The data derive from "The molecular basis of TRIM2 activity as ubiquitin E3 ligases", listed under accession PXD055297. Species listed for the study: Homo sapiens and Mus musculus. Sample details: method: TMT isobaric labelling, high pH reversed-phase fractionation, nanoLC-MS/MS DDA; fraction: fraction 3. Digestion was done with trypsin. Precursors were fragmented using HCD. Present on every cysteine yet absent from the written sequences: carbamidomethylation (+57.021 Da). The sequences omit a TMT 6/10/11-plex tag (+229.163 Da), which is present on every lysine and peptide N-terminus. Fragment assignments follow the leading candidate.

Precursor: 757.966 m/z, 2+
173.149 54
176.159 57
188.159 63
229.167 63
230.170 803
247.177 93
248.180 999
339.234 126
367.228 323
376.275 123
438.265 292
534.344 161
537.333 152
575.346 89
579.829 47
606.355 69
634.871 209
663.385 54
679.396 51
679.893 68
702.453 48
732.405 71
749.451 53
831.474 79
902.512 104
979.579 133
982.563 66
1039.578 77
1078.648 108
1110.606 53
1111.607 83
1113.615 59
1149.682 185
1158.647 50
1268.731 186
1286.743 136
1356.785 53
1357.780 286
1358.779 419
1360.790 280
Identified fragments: 376.275 (y1), 702.453 (b2), 749.451 (parent-NH3(2+)), 230.170 (intact tag)
Possible peptides: {"KDHSVNK": "good, 90%"}
Mods: only the fixed ones
Molecular formula: C58[13C]12H118N15[15N]3O18
Matched intensity: 16%
Backbone bonds with an ion: 2 of 6
Order taken from the database: K1-D2, H3-N6